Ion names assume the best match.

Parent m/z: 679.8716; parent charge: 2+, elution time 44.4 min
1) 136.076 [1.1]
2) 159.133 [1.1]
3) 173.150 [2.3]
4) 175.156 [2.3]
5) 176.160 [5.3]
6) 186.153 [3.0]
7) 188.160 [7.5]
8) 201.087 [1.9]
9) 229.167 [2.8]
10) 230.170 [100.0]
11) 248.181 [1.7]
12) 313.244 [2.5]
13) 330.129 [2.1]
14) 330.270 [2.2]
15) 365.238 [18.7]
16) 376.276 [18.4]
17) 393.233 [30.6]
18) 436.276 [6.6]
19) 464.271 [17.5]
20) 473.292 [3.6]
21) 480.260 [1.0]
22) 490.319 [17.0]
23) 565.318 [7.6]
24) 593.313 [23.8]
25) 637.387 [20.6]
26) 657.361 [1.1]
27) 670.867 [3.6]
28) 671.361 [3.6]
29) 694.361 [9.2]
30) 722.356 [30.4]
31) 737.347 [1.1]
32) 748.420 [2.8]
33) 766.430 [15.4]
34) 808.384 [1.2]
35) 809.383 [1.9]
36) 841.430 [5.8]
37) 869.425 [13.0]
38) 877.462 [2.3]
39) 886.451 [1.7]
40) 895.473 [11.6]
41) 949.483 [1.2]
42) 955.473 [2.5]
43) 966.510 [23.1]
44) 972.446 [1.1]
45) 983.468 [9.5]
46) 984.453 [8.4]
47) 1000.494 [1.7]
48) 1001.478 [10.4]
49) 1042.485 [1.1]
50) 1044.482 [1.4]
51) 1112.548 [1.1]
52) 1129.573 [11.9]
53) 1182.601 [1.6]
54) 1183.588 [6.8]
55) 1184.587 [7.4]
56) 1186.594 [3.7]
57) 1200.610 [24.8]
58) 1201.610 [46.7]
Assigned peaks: 376.28 [y1 +K[TMT6plex]]; 490.32 [y2 +N]; 637.39 [y3 +F]; 766.43 [y4 +E]; 895.47 [y5 +E]; 966.51 [y6 +A]; 393.23 [b1 +[TMT6plex]-Y]; 464.27 [b2 +A]; 593.31 [b3 +E]; 722.36 [b4 +E]; 869.43 [b5 +F]; 983.47 [b6 +N]; 473.29 [y2-NH3]; 748.42 [y4-H2O]; 877.46 [y5-H2O]; 949.48 [y6-NH3]; 365.24 [a1]; 436.28 [a2]; 565.32 [a3]; 694.36 [a4]; 841.43 [a5]; 955.47 [a6]; 670.87 [precursor-H2O++]; 671.36 [precursor-NH3++]; 201.09 [int. AE]; 330.13 [int. AEE]; 136.08 [imm(Y)]; 230.17 [cleaved tag]
Sequences that fit:
  [TMT6plex]-YAEEFNK[TMT6plex] [99%]
Mods: a TMT 6/10/11-plex tag on the N-terminus and a TMT 6/10/11-plex tag on K7 | Formula: C57[13C]8H97N11[15N]2O18 | Calculated monoisotopic mass: 1357.7284 Da | Cleavages seen: 6 of 6 | Order not fixed by the main ion series: none

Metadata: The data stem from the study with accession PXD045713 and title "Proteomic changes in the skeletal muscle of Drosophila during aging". Species of origin: Drosophila melanogaster. Recorded for this sample: run type: fraction series; strain: w1118; material: thorax (skeletal muscle), male; mixed conditions: age 1 week and 8 weeks; fraction: 12. Cleavage enzyme: trypsin. Setup: Orbitrap Fusion, HCD.